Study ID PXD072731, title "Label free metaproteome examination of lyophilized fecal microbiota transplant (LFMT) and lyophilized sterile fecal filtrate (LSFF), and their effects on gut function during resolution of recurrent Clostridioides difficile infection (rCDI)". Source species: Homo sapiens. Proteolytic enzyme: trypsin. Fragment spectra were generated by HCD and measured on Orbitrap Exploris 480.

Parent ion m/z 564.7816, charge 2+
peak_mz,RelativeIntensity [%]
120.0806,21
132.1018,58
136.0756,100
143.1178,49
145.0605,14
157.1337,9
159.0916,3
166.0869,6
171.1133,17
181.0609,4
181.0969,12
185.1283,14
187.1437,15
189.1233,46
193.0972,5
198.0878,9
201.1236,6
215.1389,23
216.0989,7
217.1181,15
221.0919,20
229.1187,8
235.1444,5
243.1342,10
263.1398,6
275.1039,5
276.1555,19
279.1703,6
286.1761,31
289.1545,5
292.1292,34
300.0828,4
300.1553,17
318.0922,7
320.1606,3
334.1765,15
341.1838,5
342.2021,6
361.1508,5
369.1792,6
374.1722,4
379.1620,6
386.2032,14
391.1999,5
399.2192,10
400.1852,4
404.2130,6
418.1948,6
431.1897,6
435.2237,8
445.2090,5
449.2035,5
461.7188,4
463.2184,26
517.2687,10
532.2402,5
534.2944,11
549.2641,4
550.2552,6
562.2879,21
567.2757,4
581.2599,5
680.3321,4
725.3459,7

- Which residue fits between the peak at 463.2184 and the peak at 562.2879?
  The separation is 99.0695, consistent with valine (V) at residue mass 99.0684.

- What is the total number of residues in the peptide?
  Number of residues: 10.

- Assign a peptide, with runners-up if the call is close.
  YGLEVYQSGI - 99%

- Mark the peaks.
  m/z 132.1018: y1
m/z 189.1233: y2
m/z 276.1555: y3
m/z 404.2130: y4
m/z 567.2757: y5
m/z 221.0919: b2
m/z 334.1765: b3
m/z 463.2184: b4
m/z 562.2879: b5
m/z 725.3459: b6
m/z 171.1133: y2-H2O
m/z 386.2032: y4-H2O
m/z 549.2641: y5-H2O
m/z 550.2552: y5-NH3
m/z 445.2090: b4-H2O
m/z 193.0972: a2
m/z 435.2237: a4
m/z 534.2944: a5
m/z 145.0605: int SG
m/z 198.0878: int QS-H2O
m/z 201.1236: int EV-CO
m/z 215.1389: int LE-CO
m/z 216.0989: int QS
m/z 229.1187: int EV
m/z 235.1444: int VY-CO
m/z 243.1342: int LE
m/z 263.1398: int VY
m/z 292.1292: int YQ
m/z 300.1553: int GLE
m/z 342.2021: int LEV
m/z 361.1508: int YQS-H2O
m/z 379.1620: int YQS
m/z 391.1999: int VYQ
m/z 136.0756: imm. Y

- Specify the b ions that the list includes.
  b2, b3, b4, b5 and b6.

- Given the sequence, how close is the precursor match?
  The calculated m/z is 564.7822, so the error is -1.1 ppm.